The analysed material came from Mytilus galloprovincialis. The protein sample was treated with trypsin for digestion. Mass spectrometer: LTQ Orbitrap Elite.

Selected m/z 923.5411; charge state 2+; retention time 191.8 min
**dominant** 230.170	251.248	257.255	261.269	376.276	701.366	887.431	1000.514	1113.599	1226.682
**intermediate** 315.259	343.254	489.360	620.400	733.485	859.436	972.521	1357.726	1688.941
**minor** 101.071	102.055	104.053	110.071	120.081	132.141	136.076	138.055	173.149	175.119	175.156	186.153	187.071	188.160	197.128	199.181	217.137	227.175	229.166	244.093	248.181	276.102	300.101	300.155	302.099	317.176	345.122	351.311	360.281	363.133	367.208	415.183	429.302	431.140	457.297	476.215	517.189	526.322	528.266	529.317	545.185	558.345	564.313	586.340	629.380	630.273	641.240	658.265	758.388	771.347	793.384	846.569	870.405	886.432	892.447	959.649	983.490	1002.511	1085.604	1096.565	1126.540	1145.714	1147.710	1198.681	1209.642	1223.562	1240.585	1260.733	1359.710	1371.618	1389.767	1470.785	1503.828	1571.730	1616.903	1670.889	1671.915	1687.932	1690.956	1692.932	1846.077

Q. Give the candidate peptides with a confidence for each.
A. [TMT6plex]-INEDGELLLMIK[TMT6plex]
Estimated confidence: secure, 99%

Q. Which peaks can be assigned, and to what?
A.
102.055 → E immonium
104.053 → M immonium
187.071 → internal-GE
199.181 → internal-LL-CO
227.175 → internal-LL
230.170 → tag ion
244.093 → internal-NE
300.155 → internal-GEL
302.099 → internal-EDG
315.259 → a(1)
343.254 → b(1)
376.276 → y(1)
415.183 → internal-DGEL
429.302 → a(2)
431.140 → internal-EDGE
457.297 → b(2)
489.360 → y(2)
558.345 → a(3)
586.340 → b(3)
620.400 → y(3)
701.366 → b(4)
733.485 → y(4)
758.388 → b(5)
846.569 → y(5)
859.436 → a(6)
870.405 → b(6)-NH3
887.431 → b(6)
959.649 → y(6)
972.521 → a(7)
983.490 → b(7)-NH3
1000.514 → b(7)
1085.604 → a(8)
1096.565 → b(8)-NH3
1113.599 → b(8)
1145.714 → y(8)
1198.681 → a(9)
1226.682 → b(9)
1260.733 → y(9)
1357.726 → b(10)
1503.828 → y(11)
1846.077 → prec

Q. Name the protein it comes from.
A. Periplasmic divalent cation tolerance protein (MGAL_10B025491, A0A8B6HSX7), residues 83 to 94; the same sequence is also encoded elsewhere (other genes: 1).

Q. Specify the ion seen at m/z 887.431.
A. m/z 887.431: b(6), the first 6 residues (INEDGE), charge 1+.

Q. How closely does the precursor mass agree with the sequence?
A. Calculation gives m/z 923.5416, hence an error of -0.6 ppm.

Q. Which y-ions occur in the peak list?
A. y1, y2, y3, y4, y5, y6, y8, y9 and y11.